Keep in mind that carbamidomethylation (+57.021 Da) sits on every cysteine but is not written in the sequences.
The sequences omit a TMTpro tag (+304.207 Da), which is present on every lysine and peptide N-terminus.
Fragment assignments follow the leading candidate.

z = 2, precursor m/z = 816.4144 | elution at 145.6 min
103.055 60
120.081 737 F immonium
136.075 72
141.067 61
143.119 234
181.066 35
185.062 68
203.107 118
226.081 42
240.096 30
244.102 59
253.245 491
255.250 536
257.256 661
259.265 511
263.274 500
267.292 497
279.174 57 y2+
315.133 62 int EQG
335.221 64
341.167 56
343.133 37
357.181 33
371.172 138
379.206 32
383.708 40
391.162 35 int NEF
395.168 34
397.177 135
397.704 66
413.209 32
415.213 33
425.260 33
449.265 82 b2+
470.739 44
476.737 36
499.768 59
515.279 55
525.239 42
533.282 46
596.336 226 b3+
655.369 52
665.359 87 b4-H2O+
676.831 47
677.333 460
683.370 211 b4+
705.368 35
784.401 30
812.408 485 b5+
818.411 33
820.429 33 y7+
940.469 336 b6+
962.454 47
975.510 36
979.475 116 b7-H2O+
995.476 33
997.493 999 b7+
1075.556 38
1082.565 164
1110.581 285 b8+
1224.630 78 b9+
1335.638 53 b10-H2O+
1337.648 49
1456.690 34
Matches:
- GSFSEQGINEFL 0.99
Modified residues: only the fixed ones; Monoisotopic mass: 1630.8163 Da; Error: -1.3 ppm; Explained intensity: 39%; Cleavages seen: 9 of 11; Observed mass: 1630.814 Da; Termini: one end was not made by the enzyme; Order not shown by the fragments: G1-S2, F11-L12

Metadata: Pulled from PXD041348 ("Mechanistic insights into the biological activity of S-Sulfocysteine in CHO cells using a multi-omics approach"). The sample originates from Cricetulus griseus. Sample details: run type: fraction series; strain: CHO-K1 GS; material: cells; extract: tryptic peptides, high pH reversed-phase fraction; fraction: fraction 2. For digestion, trypsin was used. Mass spectrometer: timsTOF Pro.